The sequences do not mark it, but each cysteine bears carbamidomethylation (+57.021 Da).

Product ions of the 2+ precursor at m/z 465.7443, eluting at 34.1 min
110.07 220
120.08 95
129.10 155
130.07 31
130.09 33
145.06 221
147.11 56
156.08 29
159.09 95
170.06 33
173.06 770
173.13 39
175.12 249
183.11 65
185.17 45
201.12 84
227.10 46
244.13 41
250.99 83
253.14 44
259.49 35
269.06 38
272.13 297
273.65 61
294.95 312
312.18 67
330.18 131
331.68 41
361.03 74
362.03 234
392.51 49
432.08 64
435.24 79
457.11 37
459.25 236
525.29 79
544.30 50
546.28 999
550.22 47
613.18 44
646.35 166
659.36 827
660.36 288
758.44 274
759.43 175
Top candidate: [Carbamyl]-EVLSFHR
Match probability: 99%
Mods: carbamylation on the N-terminus; Formula: C41H63N13O12; Calculated monoisotopic mass: 929.4719 Da; Mass error: +2.3 ppm; Intensity explained: 66%
Assigned peaks:
546.28 y4
659.36 y5
173.06 b1
272.13 b2
758.44 y6
175.12 y1
459.25 y3
145.06 a1
110.07 immonium H
330.18 y5 2+
120.08 immonium F
201.12 internal LS
312.18 y2
183.11 internal LS-H2O
273.65 y4 2+
244.13 a2
173.13 internal LS-CO

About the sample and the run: This sample is of Homo sapiens origin. Peptides were produced with trypsin as the protease. Fragmentation was done with HCD.